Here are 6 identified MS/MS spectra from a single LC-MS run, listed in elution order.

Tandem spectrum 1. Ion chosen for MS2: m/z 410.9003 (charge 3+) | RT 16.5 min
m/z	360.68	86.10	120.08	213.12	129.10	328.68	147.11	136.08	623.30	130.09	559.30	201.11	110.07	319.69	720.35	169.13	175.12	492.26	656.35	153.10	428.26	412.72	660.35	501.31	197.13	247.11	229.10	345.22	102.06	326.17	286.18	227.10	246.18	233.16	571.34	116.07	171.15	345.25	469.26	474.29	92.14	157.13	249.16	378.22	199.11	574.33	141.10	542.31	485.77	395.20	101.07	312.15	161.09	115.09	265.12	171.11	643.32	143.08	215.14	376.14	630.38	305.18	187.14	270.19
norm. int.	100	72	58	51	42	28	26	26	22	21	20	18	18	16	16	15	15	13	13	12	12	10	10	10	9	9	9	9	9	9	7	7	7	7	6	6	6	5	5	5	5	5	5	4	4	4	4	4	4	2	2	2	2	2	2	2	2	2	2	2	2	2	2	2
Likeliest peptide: FLRENPEVVK, 0.99
Modifications: none; Precursor mass error: +1.8 ppm; Explained intensity: 35%
Interpreted peaks:
m/z 86.10: imm L/I
m/z 102.06: imm E
m/z 120.08: imm F
m/z 129.10: y1-H2O
m/z 130.09: y1-NH3
m/z 147.11: y1
m/z 233.16: a2
m/z 246.18: y2
m/z 286.18: y5^2
m/z 326.17: int. PEV
m/z 345.25: y3
m/z 474.29: y4
m/z 485.77: y8^2
m/z 542.31: y9^2
m/z 571.34: y5
m/z 643.32: b5-NH3
m/z 660.35: b5

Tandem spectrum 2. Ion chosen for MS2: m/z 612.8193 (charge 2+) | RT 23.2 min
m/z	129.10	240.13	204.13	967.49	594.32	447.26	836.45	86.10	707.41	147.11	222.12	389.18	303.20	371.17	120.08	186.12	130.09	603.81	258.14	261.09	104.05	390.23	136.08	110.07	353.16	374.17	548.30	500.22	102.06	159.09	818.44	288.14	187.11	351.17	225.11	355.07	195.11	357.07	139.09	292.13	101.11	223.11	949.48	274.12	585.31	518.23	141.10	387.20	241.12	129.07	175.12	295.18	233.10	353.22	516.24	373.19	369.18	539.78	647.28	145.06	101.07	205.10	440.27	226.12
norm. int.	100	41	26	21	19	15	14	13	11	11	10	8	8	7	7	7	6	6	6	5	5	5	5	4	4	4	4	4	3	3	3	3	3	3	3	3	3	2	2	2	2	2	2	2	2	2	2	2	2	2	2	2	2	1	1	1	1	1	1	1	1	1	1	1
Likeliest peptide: EKMELFGSVGK, 0.99
Modifications: none; Precursor mass error: +1.7 ppm; Explained intensity: 85%
Interpreted peaks:
m/z 86.10: imm L/I
m/z 101.11: imm K
m/z 102.06: a1
m/z 104.05: imm M
m/z 120.08: imm F
m/z 129.10: y1-H2O
m/z 130.09: y1-NH3
m/z 145.06: int. GS
m/z 147.11: y1
m/z 186.12: y2-H2O
m/z 187.11: y2-NH3
m/z 204.13: y2
m/z 205.10: int. FG
m/z 233.10: int. ME-CO
m/z 240.13: b2-H2O
m/z 241.12: b2-NH3
m/z 258.14: b2
m/z 261.09: int. ME
m/z 274.12: int. FGS-H2O
m/z 292.13: int. FGS
m/z 303.20: y3
m/z 371.17: b3-H2O
m/z 374.17: int. MEL
m/z 389.18: b3
m/z 390.23: y4
m/z 447.26: y5
m/z 500.22: b4-H2O
m/z 518.23: b4
m/z 539.78: y10-NH3^2
m/z 548.30: y10^2
m/z 594.32: y6
m/z 603.81: parent-H2O^2
m/z 707.41: y7
m/z 818.44: y8-H2O
m/z 836.45: y8
m/z 949.48: y9-H2O
m/z 967.49: y9

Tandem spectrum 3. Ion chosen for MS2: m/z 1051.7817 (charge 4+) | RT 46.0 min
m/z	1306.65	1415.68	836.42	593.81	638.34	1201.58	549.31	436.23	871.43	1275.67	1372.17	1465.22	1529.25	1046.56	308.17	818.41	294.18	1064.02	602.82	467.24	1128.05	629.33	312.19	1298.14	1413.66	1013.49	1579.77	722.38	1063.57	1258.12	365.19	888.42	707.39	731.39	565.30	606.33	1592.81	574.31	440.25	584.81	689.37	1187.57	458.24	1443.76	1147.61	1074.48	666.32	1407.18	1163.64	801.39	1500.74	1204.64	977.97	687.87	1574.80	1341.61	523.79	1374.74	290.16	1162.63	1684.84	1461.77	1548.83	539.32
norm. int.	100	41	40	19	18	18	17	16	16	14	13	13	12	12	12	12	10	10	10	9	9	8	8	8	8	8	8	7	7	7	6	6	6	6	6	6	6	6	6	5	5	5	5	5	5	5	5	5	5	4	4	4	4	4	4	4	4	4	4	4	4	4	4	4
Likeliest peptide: AVHGALGTEPLTGAVSMPIFQTATFRHPELGESTGFAYSR, 0.99
Modifications: none; Precursor mass error: +3.1 ppm; Explained intensity: 95%
Interpreted peaks:
m/z 290.16: b3-H2O
m/z 294.18: int. PLT-H2O
m/z 308.17: b3
m/z 312.19: int. PLT
m/z 365.19: b4
m/z 436.23: b5
m/z 440.25: int. PLTGA
m/z 458.24: b10-H2O^2
m/z 467.24: b10^2
m/z 523.79: b11^2
m/z 539.32: int. PLTGAV
m/z 549.31: b6
m/z 565.30: b12-H2O^2
m/z 574.31: b12^2
m/z 593.81: b13-H2O^2
m/z 602.82: b13^2
m/z 606.33: b7
m/z 629.33: b14-H2O^2
m/z 638.34: b14^2
m/z 687.87: b15^2
m/z 689.37: b8-H2O
m/z 707.39: b8
m/z 722.38: b16-H2O^2
m/z 731.39: b16^2
m/z 801.39: y7
m/z 818.41: b9-H2O
m/z 836.42: b9
m/z 871.43: y23^3
m/z 888.42: y8
m/z 977.97: y17^2
m/z 1013.49: y18^2
m/z 1046.56: b11
m/z 1064.02: y19^2
m/z 1074.48: y10
m/z 1128.05: y20^2
m/z 1147.61: b12
m/z 1187.57: y11
m/z 1201.58: y21^2
m/z 1204.64: b13
m/z 1258.12: y22^2
m/z 1275.67: b14
m/z 1298.14: y23-NH3^2
m/z 1306.65: y23^2
m/z 1372.17: y24^2
m/z 1374.74: b15
m/z 1407.18: y25-NH3^2
m/z 1413.66: y13
m/z 1415.68: y25^2
m/z 1443.76: b16-H2O
m/z 1461.77: b16
m/z 1465.22: y26^2
m/z 1500.74: y27^2
m/z 1529.25: y28^2
m/z 1574.80: b17-H2O
m/z 1579.77: y29^2
m/z 1592.81: b17
m/z 1684.84: y31^2

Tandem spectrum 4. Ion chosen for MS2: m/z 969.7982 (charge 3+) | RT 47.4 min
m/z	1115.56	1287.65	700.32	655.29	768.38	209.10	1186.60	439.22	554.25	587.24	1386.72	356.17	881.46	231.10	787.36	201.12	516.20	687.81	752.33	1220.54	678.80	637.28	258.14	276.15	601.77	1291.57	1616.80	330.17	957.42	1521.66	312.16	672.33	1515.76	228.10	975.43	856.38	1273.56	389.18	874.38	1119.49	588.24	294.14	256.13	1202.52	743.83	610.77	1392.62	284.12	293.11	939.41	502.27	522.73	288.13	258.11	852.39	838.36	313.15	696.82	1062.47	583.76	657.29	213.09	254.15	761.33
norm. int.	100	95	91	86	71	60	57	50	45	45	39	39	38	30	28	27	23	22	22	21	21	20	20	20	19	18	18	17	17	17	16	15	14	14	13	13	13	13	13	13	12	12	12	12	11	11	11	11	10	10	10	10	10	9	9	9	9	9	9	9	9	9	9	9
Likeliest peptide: AHFC(+57.02)AISSTSGTATEVTAFSIITDYEK, 0.99
Modifications: carbamidomethylation on C4; Precursor mass error: +2.9 ppm; Explained intensity: 88%
Interpreted peaks:
m/z 201.12: int. IS
m/z 209.10: b2
m/z 213.09: int. TE-H2O
m/z 231.10: int. TE
m/z 258.14: y2-H2O
m/z 276.15: y2
m/z 293.11: int. YE
m/z 312.16: int. TEV-H2O
m/z 330.17: int. TEV
m/z 356.17: b3
m/z 439.22: y3
m/z 516.20: b4
m/z 522.73: b10-H2O^2
m/z 554.25: y4
m/z 587.24: b5
m/z 601.77: b12-H2O^2
m/z 610.77: b12^2
m/z 637.28: y5-H2O
m/z 655.29: y5
m/z 672.33: a6
m/z 687.81: b14-H2O^2
m/z 696.82: b14^2
m/z 700.32: b6
m/z 752.33: b15-H2O^2
m/z 761.33: b15^2
m/z 768.38: y6
m/z 787.36: b7
m/z 852.39: b17-H2O^2
m/z 856.38: b8-H2O
m/z 874.38: b8
m/z 881.46: y7
m/z 957.42: b9-H2O
m/z 975.43: b9
m/z 1062.47: b10
m/z 1115.56: y9
m/z 1119.49: b11
m/z 1186.60: y10
m/z 1202.52: b12-H2O
m/z 1220.54: b12
m/z 1273.56: b13-H2O
m/z 1287.65: y11
m/z 1291.57: b13
m/z 1386.72: y12
m/z 1392.62: b14
m/z 1515.76: y13
m/z 1521.66: b15
m/z 1616.80: y14

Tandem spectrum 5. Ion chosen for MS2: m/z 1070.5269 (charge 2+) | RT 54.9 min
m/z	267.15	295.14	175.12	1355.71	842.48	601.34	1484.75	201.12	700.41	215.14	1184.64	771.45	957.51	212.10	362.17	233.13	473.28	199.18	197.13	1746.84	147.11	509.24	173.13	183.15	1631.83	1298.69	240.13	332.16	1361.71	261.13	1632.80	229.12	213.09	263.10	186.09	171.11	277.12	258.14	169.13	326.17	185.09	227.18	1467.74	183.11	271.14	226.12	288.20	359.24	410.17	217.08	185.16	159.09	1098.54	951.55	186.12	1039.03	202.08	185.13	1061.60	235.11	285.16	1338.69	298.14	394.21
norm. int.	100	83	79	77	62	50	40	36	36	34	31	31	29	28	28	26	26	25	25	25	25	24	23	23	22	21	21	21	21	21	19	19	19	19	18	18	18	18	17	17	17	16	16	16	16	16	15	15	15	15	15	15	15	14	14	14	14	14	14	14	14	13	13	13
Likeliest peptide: FFVDFEGNLNDAAVQNALR, 0.99
Modifications: none; Precursor mass error: +0.3 ppm; Explained intensity: 56%
Interpreted peaks:
m/z 171.11: int. AV
m/z 175.12: y1
m/z 185.13: int. AL
m/z 186.09: int. NA
m/z 235.11: int. DF-CO
m/z 263.10: int. DF
m/z 267.15: a2
m/z 277.12: int. FE
m/z 285.16: int. GNL
m/z 288.20: y2
m/z 295.14: b2
m/z 359.24: y3
m/z 362.17: int. FVD
m/z 394.21: b3
m/z 473.28: y4
m/z 509.24: b4
m/z 601.34: y5
m/z 700.41: y6
m/z 771.45: y7
m/z 842.48: y8
m/z 957.51: y9
m/z 1184.64: y11
m/z 1298.69: y12
m/z 1338.69: y13-NH3
m/z 1355.71: y13
m/z 1484.75: y14
m/z 1746.84: y16

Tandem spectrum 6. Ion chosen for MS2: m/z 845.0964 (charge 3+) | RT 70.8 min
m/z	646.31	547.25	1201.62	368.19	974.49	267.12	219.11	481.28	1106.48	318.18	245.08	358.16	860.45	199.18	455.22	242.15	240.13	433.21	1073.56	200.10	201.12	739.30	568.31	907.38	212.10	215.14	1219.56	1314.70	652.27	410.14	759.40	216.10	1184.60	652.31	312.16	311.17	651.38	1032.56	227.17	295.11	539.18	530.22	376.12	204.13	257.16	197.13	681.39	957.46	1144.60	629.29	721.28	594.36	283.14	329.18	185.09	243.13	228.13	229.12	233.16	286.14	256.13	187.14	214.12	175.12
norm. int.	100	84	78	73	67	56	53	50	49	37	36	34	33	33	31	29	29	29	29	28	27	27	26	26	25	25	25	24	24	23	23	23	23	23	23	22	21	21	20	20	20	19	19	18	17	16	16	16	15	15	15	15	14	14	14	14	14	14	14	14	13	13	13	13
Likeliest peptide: YMDELSPAAQIIGAVNTIVNDNGK, 0.99
Modifications: none; Precursor mass error: +5.7 ppm; Explained intensity: 82%
Interpreted peaks:
m/z 185.09: int. SP
m/z 187.14: int. TI-CO
m/z 197.13: int. TI-H2O
m/z 199.18: int. II-CO
m/z 200.10: int. AQ
m/z 201.12: int. LS
m/z 204.13: y2
m/z 214.12: int. VN
m/z 215.14: int. TI
m/z 216.10: int. NT
m/z 227.17: int. II
m/z 228.13: int. GAV
m/z 240.13: int. PAA
m/z 242.15: int. QI
m/z 243.13: int. EL
m/z 245.08: int. DE
m/z 256.13: int. SPA
m/z 267.12: a2
m/z 295.11: b2
m/z 311.17: int. NTI-H2O
m/z 318.18: y3
m/z 329.18: int. NTI
m/z 358.16: int. DEL
m/z 368.19: int. PAAQ
m/z 376.12: int. MDE
m/z 410.14: b3
m/z 433.21: y4
m/z 481.28: int. PAAQI
m/z 530.22: y5-NH3
m/z 539.18: b4
m/z 547.25: y5
m/z 594.36: int. PAAQII
m/z 629.29: y6-NH3
m/z 646.31: y6
m/z 652.27: b5
m/z 721.28: b6-H2O
m/z 739.30: b6
m/z 759.40: y7
m/z 860.45: y8
m/z 907.38: b8
m/z 957.46: y9-NH3
m/z 974.49: y9
m/z 1073.56: y10
m/z 1106.48: b10
m/z 1144.60: y11
m/z 1184.60: y12-NH3
m/z 1201.62: y12
m/z 1219.56: b11
m/z 1314.70: y13

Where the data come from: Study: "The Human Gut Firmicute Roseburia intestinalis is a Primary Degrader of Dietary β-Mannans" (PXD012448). Organism(s): Roseburia intestinalis L1-82. Conditions of this sample: strain: L1-82; genome: PRJNA30005; medium: YCFA with 0.5% glucose; time: mid-exponential phase. Enzyme: trypsin. Instrument: Q Exactive (fragmentation by HCD).